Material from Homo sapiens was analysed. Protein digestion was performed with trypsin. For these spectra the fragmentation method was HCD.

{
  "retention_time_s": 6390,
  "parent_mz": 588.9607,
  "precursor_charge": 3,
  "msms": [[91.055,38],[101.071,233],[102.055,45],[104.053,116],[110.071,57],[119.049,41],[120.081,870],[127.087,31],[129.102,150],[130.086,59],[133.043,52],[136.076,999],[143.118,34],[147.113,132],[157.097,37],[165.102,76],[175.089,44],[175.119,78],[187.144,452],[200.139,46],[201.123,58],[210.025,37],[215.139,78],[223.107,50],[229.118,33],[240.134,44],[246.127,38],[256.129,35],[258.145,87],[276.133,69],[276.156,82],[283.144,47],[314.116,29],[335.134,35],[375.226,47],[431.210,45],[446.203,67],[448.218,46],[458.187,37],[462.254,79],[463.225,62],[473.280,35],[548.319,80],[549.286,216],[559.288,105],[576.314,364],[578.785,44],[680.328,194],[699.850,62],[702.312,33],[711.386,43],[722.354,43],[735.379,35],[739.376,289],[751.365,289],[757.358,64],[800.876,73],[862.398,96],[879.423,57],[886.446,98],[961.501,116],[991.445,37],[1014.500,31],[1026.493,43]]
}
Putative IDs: {"KGYNIYFQAMSSVEK": 0.99}
Error: +2.8 ppm
Precursor neutral mass: 1763.860 Da
Stretches of unproven order: K1-N4
Peak identities:
| m/z | ion |
|---|---|
| 101.071 | immonium Q |
| 102.055 | immonium E |
| 104.053 | immonium M |
| 120.081 | immonium F |
| 129.102 | y1-H2O |
| 130.086 | y1-NH3 |
| 136.076 | immonium Y |
| 147.113 | y1 |
| 201.123 | int VE-CO |
| 229.118 | int VE |
| 258.145 | y2-H2O |
| 276.133 | int FQ |
| 276.156 | y2 |
| 335.134 | int GYN |
| 375.226 | y3 |
| 431.210 | y8-H2O(2+) |
| 446.203 | b4-NH3 |
| 448.218 | int GYNI |
| 462.254 | y4 |
| 463.225 | b4 |
| 548.319 | a5 |
| 549.286 | y5 |
| 559.288 | b5-NH3 |
| 576.314 | b5 |
| 680.328 | y6 |
| 711.386 | a6 |
| 722.354 | b6-NH3 |
| 739.376 | b6 |
| 751.365 | y7 |
| 800.876 | b14-H2O(2+) |
| 862.398 | y8-NH3 |
| 879.423 | y8 |
| 886.446 | b7 |
| 1014.500 | b8 |
| 1026.493 | y9 |